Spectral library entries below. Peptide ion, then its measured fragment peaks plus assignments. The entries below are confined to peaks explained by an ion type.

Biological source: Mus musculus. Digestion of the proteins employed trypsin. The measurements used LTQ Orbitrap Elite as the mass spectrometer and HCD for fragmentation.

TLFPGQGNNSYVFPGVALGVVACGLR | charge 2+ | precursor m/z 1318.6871
120.081 6 immonium F
136.076 5 immonium Y
175.119 9 y1
187.144 7 a2
215.139 12 b2
283.142 19 int. PGQ
340.163 3 int. PGQG
345.225 5 y3
430.209 6 int. FPGQ
448.236 6 y4
454.207 10 int. PGQGN
519.274 13 y5
568.250 13 int. PGQGNN
618.342 12 y6
717.413 3 y7
774.431 14 y8
887.520 7 y9
958.557 18 y10
1114.625 4 y12
1129.579 5 y23-NH3^2
1138.103 10 y23^2
1211.697 86 y13
1212.692 100 y13 13C
1261.608 4 b12-NH3
1278.597 4 b12
1358.767 42 y14
1359.771 58 y14 13C
1425.700 4 b13
1457.833 17 y15
1458.837 27 y15 13C
1620.891 8 y16
1707.928 5 y17
Probability correct: 0.99